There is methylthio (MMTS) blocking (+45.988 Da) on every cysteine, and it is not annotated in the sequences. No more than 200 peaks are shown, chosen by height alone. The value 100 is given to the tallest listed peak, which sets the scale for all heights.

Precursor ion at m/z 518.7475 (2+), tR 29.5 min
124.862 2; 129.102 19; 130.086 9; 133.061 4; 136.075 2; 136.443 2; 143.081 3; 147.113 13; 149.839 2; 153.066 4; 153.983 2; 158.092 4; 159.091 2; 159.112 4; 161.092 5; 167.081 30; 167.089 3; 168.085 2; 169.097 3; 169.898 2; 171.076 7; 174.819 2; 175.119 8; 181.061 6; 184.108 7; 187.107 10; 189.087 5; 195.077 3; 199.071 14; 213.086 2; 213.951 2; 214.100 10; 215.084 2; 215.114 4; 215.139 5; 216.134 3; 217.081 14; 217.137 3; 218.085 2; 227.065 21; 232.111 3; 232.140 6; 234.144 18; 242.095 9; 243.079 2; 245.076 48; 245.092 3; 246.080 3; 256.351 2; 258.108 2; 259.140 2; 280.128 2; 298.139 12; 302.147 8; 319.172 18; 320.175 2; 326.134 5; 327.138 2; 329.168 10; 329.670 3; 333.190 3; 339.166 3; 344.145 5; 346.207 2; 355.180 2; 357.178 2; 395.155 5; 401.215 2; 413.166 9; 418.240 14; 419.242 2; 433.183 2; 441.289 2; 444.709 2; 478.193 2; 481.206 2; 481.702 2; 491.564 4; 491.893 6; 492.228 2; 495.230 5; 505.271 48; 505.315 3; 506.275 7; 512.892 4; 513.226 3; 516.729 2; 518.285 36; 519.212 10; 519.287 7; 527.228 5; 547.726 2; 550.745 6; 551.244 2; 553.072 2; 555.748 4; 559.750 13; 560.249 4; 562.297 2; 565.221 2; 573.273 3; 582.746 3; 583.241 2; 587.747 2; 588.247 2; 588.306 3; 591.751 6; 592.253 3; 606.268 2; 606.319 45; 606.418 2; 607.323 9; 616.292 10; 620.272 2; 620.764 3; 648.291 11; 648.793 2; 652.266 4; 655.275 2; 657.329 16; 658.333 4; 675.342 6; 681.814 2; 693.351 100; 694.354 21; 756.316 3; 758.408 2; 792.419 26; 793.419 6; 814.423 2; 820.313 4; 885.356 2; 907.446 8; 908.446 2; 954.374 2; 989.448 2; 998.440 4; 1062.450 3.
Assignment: EDVSTSVSGR
How sure: near certain
Calculated monoisotopic mass: 1035.4833 Da | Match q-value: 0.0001
Fragment assignments: 158.092 [y1-NH3+], 159.112 [internal VS-CO], 161.092 [internal ST-CO], 169.097 [internal VS-H2O], 171.076 [internal ST-H2O], 175.119 [y1+], 187.107 [internal VS], 189.087 [internal ST], 215.114 [y2-NH3+], 217.081 [a2+], 218.085 [a2+ isotope], 227.065 [b2-H2O+], 232.140 [y2+], 245.076 [b2+], 246.080 [b2+ isotope], 302.147 [y3-NH3+], 319.172 [y3+], 320.175 [y3+ isotope], 326.134 [b3-H2O+], 327.138 [b3-H2O+ isotope], 344.145 [b3+], 401.215 [y4-NH3+], 413.166 [b4-H2O+], 418.240 [y4+], 419.242 [y4+ isotope], 505.271 [y5+], 506.275 [y5+ isotope], 588.306 [y6-H2O+], 606.319 [y6+], 607.323 [y6+ isotope], 675.342 [y7-H2O+], 693.351 [y7+], 694.354 [y7+ isotope], 792.419 [y8+], 793.419 [y8+ isotope], 907.446 [y9+], 908.446 [y9+ isotope]

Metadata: This one is from Marchantia polymorpha. Digestion of the proteins employed trypsin. Mass spectrometer: Orbitrap Exploris 480. Fragmentation method: HCD.